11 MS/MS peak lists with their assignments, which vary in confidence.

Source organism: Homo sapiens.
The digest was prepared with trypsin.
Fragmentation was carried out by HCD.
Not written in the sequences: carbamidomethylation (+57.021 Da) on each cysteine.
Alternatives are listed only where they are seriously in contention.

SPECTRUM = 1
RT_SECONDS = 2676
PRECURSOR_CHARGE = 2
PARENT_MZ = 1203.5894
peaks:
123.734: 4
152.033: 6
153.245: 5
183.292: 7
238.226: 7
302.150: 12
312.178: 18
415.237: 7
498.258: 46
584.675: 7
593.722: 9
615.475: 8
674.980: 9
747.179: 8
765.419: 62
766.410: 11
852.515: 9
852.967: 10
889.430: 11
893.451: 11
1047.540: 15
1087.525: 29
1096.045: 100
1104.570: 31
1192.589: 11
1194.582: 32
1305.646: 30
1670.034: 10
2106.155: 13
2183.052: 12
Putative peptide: DVPGFLQQSQNSGPGQPAVWHR isolated at M+1
Confidence in the match: strong
Next best: none in contention
Peak labels:
ion	m/z
y2	312.178
y3	498.258
y6	765.419
y9	1047.540
y10	1104.570
y12	1305.646
y20++	1096.045
parent-NH3++	1194.582
int PGF	302.150
int PGFL	415.237

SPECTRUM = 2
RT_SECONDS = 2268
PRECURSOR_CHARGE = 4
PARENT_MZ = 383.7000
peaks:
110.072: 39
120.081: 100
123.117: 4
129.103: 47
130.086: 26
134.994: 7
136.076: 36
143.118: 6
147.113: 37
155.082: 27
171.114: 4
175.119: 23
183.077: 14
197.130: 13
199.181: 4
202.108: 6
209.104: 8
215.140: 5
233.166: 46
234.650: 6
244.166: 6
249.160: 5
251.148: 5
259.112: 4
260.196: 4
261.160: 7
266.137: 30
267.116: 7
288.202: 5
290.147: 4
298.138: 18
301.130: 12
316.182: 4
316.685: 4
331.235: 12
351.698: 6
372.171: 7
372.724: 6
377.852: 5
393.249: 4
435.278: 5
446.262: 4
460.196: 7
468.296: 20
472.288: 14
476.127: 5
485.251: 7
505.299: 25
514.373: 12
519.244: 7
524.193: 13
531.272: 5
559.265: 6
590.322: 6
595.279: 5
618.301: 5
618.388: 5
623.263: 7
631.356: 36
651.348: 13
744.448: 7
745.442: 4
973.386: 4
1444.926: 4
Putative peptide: EAM[Oxidation]HGVFLYHAIK
Confidence in the match: very strong
Next best: none in contention
Peak labels:
ion	m/z
y1	147.113
y2	260.196
y3	331.235
y4	468.296
y4++	234.650
y5	631.356
y5++	316.182
y6	744.448
y6++	372.724
y7++	446.262
y1-H2O	129.103
y1-NH3	130.086
b2-H2O	183.077
b5-H2O	524.193
b6-H2O	623.263
int HA	209.104
int FL-CO	233.166
int FL	261.160
int YH	301.130
int LYHA	485.251
immonium H	110.072
immonium F	120.081
immonium Y	136.076

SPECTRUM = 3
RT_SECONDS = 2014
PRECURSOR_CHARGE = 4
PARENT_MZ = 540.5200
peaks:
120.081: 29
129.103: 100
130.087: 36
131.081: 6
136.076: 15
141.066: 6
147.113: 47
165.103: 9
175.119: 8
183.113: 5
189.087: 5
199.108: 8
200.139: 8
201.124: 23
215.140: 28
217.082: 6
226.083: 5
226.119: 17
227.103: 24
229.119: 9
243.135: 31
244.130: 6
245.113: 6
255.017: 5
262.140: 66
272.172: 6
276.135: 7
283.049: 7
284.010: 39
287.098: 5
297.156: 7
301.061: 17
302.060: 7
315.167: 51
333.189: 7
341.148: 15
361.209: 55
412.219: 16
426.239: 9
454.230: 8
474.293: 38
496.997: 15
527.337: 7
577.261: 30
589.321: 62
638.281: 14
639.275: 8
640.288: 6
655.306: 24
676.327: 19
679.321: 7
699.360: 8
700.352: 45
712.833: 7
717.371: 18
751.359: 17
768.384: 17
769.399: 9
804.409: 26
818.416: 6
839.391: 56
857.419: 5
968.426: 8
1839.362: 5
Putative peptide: KADPENIKSEGDGTQDIVDK
Confidence in the match: very strong
Next best: none in contention
Peak labels:
ion	m/z
y1	147.113
y2	262.140
y3	361.209
y4	474.293
y5	589.321
y6	717.371
b2	200.139
b3	315.167
b4	412.219
b6	655.306
b7	768.384
y1-H2O	129.103
y1-NH3	130.087
y2-H2O	244.130
y2-NH3	245.113
y6-NH3	700.352
b2-NH3	183.113
b3-H2O	297.156
b6-NH3	638.281
b7-NH3	751.359
b14-H2O++	712.833
int SE-CO	189.087
int PE-CO	199.108
int DI-CO	201.124
int SE	217.082
int PE	227.103
int DI	229.119
int PEN	341.148
int PENI	454.230

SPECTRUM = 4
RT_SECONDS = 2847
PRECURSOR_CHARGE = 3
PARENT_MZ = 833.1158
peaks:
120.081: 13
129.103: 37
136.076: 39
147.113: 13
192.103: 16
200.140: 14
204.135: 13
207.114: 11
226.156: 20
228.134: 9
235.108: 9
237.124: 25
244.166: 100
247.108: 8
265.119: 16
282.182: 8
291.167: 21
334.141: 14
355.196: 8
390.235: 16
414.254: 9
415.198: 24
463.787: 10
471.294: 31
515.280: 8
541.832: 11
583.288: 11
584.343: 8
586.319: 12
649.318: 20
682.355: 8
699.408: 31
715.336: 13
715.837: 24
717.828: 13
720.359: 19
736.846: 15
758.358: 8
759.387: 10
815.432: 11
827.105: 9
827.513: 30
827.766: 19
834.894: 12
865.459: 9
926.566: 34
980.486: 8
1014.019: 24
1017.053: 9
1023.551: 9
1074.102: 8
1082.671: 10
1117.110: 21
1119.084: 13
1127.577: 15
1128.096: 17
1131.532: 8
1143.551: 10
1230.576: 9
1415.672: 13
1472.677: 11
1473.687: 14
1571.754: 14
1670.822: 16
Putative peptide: YTSLMLRDYSGQGVVKLDVQPK
Confidence in the match: very strong
Next best: none in contention
Peak labels:
ion	m/z
y1	147.113
y2	244.166
y4	471.294
y5	586.319
y6	699.408
y7++	414.254
y8	926.566
y8++	463.787
y10	1082.671
y10++	541.832
y18++	1017.053
y20++	1117.110
b2	265.119
b7	865.459
b8	980.486
b9	1143.551
b10	1230.576
b12	1415.672
b13	1472.677
b13++	736.846
b14	1571.754
b15	1670.822
b18++	1014.019
b20++	1127.577
y1-H2O	129.103
y2-H2O	226.156
y3-NH3	355.196
b2-H2O	247.108
b3-H2O	334.141
b20-NH3++	1119.084
a2	237.124
parent-H2O+++	827.105
int VQ-CO	200.140
int VQ	228.134
immonium Y	136.076
b13 isotope	1473.687

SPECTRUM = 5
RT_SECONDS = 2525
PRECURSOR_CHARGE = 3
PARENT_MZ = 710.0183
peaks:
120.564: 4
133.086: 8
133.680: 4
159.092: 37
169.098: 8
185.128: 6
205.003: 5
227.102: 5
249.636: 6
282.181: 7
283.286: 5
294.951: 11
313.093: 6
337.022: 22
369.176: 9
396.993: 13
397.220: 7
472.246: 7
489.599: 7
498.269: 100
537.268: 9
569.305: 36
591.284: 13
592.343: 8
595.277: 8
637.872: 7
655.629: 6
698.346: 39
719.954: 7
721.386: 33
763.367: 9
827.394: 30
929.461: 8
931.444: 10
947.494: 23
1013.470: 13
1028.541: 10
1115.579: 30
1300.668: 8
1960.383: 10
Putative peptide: ALPAPAAEPEPAWEEAPPER
Confidence in the match: very strong
Next best: none in contention
Peak labels:
ion	m/z
y4	498.269
y4++	249.636
y5	569.305
y6	698.346
y7	827.394
y8	1013.470
y10++	591.284
b2	185.128
b3	282.181
b7	592.343
b8	721.386
b10	947.494
b12	1115.579
b10-H2O	929.461
int PA	169.098
int EP	227.102
int PAAE	369.176
int PAPAAE	537.268
int PAAEPE	595.277
immonium W	159.092

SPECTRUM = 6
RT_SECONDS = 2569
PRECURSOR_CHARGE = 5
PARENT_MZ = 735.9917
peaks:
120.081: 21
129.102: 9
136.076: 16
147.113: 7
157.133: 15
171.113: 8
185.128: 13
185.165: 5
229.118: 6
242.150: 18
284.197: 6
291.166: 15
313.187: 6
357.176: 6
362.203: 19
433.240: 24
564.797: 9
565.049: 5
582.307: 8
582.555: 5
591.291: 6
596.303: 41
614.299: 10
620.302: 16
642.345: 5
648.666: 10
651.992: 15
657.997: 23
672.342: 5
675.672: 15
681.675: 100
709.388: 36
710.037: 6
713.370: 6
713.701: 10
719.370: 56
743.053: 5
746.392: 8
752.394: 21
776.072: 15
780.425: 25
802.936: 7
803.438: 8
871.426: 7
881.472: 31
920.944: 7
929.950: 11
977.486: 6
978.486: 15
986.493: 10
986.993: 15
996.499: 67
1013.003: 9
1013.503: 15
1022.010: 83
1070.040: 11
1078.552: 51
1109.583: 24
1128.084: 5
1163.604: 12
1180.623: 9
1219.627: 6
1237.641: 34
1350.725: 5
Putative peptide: QYRN[Deamidated]GESVKLHLETDSLALVALGALDTALYAAGSK
Confidence in the match: strong
Next best: Q[Deamidated]YRNGESVKLHLETDSLALVALGALDTALYAAGSK [very weak]
Too few site-determining ions to place the modification firmly.
Peak labels (top candidate):
ion	m/z
y1	147.113
y3	291.166
y4	362.203
y5	433.240
y6	596.303
y7	709.388
y8	780.425
y9	881.472
y10	996.499
y11	1109.583
y12	1180.623
y13	1237.641
y14	1350.725
b15+++	591.291
b16++	929.950
b16+++	620.302
b17++	986.493
b17+++	657.997
b18++	1022.010
b18+++	681.675
b19++	1078.552
b19+++	719.370
b20++	1128.084
b20+++	752.394
b21++	1163.604
b21+++	776.072
y1-H2O	129.102
y10-H2O	978.486
y13-H2O	1219.627
b16-H2O++	920.944
b17-H2O++	977.486
b18-H2O++	1013.003
b18-NH3++	1013.503
b19-NH3++	1070.040
int LA-CO	157.133
int VA	171.113
int LA	185.128
int LD	229.118
int ALG	242.150
int ALV	284.197
int ALGA	313.187
int GALD	357.176
immonium Y	136.076
b17++ isotope	986.993

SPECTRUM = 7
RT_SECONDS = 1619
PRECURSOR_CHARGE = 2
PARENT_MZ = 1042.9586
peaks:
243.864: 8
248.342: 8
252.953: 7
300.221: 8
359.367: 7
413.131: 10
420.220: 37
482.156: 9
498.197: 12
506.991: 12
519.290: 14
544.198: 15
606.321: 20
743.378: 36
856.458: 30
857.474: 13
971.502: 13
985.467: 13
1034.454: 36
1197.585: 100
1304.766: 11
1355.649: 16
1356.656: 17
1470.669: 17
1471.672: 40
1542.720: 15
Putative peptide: DGQNEADSAPEDLHSVGTSR
Confidence in the match: very strong
Next best: none in contention
Peak labels:
ion	m/z
y4	420.220
y5	519.290
y6	606.321
y7	743.378
y8	856.458
y9	971.502
y11	1197.585
y13	1355.649
y14	1470.669
b5	544.198
parent-NH3++	1034.454
y13 isotope	1356.656

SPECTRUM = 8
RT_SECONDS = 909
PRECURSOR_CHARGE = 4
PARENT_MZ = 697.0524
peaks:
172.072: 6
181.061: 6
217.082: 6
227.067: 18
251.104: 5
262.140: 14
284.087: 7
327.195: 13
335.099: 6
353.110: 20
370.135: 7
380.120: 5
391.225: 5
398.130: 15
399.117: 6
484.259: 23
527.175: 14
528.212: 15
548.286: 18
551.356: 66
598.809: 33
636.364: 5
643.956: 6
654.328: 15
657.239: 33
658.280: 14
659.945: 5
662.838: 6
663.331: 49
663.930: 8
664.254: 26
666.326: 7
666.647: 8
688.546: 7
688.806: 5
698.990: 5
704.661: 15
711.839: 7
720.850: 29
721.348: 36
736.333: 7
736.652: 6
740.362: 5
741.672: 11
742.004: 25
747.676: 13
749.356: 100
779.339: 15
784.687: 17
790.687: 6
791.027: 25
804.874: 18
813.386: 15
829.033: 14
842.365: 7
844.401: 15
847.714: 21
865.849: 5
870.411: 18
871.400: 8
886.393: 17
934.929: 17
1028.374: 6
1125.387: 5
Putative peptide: EDGNEEDKENQGDETQGQ[Deamidated]QPPQRR
Confidence in the match: moderate
Next best: EDGNEEDKENQGDETQGQQ[Deamidated]PPQRR [very weak]; EDGNEEDKENQGDETQ[Deamidated]GQQPPQRR [very weak]
Too few site-determining ions to place the modification firmly.
Peak labels (top candidate):
ion	m/z
y5++	327.195
y6++	391.225
y8++	484.259
y9++	548.286
y10++	598.809
y11++	663.331
y12++	720.850
y13++	749.356
y14++	813.386
y15++	870.411
y16++	934.929
y17+++	666.326
y18+++	704.661
y19+++	747.676
y20+++	790.687
y22+++	847.714
y5-NH3	636.364
y11-H2O++	654.328
y12-H2O++	711.839
y14-NH3++	804.874
b2-H2O	227.067
b3-H2O	284.087
b4-H2O	398.130
b4-NH3	399.117
b5-H2O	527.175
b9-H2O	1028.374
b12-H2O++	664.254
a2	217.082
int GN	172.072
y12++ isotope	721.348

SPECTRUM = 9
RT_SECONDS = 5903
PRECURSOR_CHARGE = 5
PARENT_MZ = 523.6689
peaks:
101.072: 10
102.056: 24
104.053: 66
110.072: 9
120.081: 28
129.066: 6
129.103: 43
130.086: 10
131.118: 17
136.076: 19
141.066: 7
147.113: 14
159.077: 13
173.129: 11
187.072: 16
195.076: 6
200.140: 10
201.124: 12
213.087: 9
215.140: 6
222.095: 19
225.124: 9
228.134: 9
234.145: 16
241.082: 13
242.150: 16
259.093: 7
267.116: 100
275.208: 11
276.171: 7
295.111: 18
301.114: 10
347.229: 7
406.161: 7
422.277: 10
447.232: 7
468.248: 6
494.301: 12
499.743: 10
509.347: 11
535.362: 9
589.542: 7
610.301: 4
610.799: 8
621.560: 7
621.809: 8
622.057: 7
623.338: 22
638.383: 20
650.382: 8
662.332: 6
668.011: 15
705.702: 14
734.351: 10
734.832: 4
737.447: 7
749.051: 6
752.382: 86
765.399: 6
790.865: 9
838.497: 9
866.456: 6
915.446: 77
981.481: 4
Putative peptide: IQEELSALRAEHQQDSEDLFKK
Confidence in the match: strong
Next best: none in contention
Peak labels:
ion	m/z
y1	147.113
y2	275.208
y3	422.277
y4	535.362
y7	866.456
y17+++	668.011
y18+++	705.702
b2	242.150
y1-H2O	129.103
y1-NH3	130.086
y10-H2O++	610.301
y10-NH3++	610.799
b2-NH3	225.124
immonium Q	101.072
immonium E	102.056
immonium H	110.072
immonium F	120.081

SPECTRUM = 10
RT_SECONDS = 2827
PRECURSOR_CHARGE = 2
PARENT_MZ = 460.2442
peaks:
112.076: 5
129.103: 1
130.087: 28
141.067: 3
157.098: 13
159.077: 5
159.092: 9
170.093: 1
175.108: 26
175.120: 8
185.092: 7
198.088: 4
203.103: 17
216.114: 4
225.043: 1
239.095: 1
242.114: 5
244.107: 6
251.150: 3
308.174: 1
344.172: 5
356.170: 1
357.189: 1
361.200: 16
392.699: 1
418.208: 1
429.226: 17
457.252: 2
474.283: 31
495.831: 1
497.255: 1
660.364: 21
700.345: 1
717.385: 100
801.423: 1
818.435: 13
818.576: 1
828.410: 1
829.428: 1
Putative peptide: TTGWLWR
Confidence in the match: very strong
Next best: none in contention
Peak labels:
ion	m/z
y1	175.120
y2	361.200
y3	474.283
y4	660.364
y5	717.385
y6	818.435
b2	203.103
y2-NH3	344.172
y3-NH3	457.252
b2-H2O	185.092
b3-H2O	242.114
a2	175.108
int TG-H2O	141.067
int TG	159.077
int GW-CO	216.114
int GW	244.107
immonium W	159.092

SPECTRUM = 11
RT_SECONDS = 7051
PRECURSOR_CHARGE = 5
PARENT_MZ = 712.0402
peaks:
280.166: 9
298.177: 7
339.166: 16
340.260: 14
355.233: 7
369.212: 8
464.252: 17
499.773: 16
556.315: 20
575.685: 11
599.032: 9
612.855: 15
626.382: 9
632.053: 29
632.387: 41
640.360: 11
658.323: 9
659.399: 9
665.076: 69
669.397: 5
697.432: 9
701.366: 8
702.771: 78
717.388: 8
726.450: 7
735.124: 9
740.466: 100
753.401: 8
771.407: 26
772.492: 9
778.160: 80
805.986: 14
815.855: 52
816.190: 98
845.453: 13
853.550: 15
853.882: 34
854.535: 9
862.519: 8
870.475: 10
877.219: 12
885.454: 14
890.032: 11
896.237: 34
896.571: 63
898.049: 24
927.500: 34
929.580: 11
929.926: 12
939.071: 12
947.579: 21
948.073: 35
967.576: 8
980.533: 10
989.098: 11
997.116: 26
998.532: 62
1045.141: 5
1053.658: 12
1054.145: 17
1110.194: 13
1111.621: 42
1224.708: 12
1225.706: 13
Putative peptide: IPSIATGMVGALLLLLVVALGIGLFMRRRHIVR
Confidence in the match: strong
Next best: none in contention
Peak labels:
ion	m/z
y13++	805.986
y14++	862.519
y15++	898.049
y15+++	599.032
y16++	947.579
y16+++	632.053
y17++	997.116
y17+++	665.076
y18++	1053.658
y18+++	702.771
y19++	1110.194
y19+++	740.466
y20+++	778.160
y21+++	815.855
y22+++	853.550
y23+++	877.219
y24+++	896.237
b3	298.177
b7	640.360
b8	771.407
b9	870.475
b10	927.500
b11	998.532
b12	1111.621
b13	1224.708
y16-NH3++	939.071
y18-NH3++	1045.141
b3-H2O	280.166
b8-H2O	753.401
b11-H2O	980.533
int LLL	340.260
int GALL	355.233
int PSIA	369.212
y16+++ isotope	632.387
y21+++ isotope	816.190
y22+++ isotope	853.882
y24+++ isotope	896.571
y16++ isotope	948.073
b13 isotope	1225.706